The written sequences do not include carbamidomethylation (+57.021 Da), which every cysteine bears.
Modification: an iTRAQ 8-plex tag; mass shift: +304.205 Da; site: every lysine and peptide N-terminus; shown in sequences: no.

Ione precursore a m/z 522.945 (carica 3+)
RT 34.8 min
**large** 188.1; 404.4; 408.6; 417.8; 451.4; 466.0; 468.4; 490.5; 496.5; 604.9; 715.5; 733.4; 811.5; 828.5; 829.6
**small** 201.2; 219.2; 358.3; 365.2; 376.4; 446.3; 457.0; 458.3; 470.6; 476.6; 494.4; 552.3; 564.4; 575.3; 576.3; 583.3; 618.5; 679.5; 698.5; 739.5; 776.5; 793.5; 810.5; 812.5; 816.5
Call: VLTDTGTESSPR (highly likely)
PTMs: only the fixed ones
Calculated monoisotopic mass: 1565.8204 Da
Matched intensity: 26%
Backbone bonds with an ion: 7 of 11
Neutral mass: 1565.813 Da
Residues the ladder does not order: L2-T3, G6-T7, S10-R12
Fragment matches: 376.4 = a1, 404.4 = b1, 417.8 = y8^2, 446.3 = y4, 552.3 = b8-H2O^2, 575.3 = y5, 604.9 = b9^2, 618.5 = b3, 715.5 = y7-H2O or b4-H2O, 733.4 = y7, 816.5 = b5-H2O

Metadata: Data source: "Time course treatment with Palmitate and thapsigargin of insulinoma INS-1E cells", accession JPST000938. The biological material was derived from Rattus rattus. Conditions of this sample: material: INS-1E insulinoma cells; strain: INS-1E. The digestion used trypsin. The peptide ions were fragmented by CID; the mass spectrometer was LTQ Orbitrap Velos. Fragment m/z values are accurate only to about 0.5.